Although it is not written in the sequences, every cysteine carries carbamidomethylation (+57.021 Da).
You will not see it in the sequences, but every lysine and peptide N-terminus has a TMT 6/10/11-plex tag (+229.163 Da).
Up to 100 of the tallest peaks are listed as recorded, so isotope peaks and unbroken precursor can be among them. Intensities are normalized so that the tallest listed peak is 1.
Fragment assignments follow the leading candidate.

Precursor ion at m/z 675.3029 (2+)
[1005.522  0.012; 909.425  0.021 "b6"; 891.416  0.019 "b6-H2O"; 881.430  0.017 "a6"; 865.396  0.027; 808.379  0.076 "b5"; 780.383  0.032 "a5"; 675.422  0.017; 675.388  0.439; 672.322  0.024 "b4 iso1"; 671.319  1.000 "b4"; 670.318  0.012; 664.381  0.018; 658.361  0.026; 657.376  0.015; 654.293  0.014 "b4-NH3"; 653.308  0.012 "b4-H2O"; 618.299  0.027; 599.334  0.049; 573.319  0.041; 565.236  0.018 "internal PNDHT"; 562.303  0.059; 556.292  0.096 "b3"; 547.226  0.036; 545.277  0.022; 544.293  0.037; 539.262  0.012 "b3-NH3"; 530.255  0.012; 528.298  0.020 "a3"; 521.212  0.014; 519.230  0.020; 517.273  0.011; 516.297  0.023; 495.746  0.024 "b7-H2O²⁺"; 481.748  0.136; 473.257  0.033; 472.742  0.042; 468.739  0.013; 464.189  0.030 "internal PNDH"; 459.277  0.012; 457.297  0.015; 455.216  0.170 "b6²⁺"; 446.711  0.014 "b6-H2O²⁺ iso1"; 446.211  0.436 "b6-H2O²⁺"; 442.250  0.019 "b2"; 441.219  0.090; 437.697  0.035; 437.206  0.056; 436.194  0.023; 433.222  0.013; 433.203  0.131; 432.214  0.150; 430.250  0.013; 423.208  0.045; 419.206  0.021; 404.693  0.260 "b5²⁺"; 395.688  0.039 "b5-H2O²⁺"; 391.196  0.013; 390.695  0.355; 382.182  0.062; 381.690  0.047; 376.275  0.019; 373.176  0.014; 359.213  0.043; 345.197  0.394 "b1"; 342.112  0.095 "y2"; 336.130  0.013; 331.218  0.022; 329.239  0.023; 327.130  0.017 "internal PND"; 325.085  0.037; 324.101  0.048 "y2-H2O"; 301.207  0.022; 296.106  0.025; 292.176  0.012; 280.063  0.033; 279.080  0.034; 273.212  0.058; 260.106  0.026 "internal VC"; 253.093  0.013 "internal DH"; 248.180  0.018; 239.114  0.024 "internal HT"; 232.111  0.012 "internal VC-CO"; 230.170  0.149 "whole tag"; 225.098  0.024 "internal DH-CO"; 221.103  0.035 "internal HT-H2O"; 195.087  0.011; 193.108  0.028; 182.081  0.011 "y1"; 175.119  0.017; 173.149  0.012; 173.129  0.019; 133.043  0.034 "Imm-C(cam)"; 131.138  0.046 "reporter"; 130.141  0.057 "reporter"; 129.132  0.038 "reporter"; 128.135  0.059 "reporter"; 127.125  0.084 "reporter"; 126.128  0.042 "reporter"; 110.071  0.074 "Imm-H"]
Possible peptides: {"DPNDHTVCY": "99%"}
Mods: only the fixed ones | Monoisotopic mass: 1348.5921 Da | Explained intensity: 58% | Cleavages seen: 8 of 8 | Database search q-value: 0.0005 | From protein: NADH-cytochrome b5 reductase 3 (Cyb5r3, Q9DCN2) | Location: 197-205 | Order not shown by the fragments: none

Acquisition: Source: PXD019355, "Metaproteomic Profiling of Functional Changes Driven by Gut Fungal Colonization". The sample was obtained from Mus musculus. Gnotobiotic mice were colonized with a bacterial consortium, a fungal consortium, both, or kept germ-free to study how gut fungi change the host proteome. Jejunal tissue was analysed with TMT 6-plex labelling, with several samples mixed in each run. Experimental condition: material: jejunal tissue. Enzyme used for proteolysis: trypsin. Measured on Orbitrap Fusion Lumos (HCD).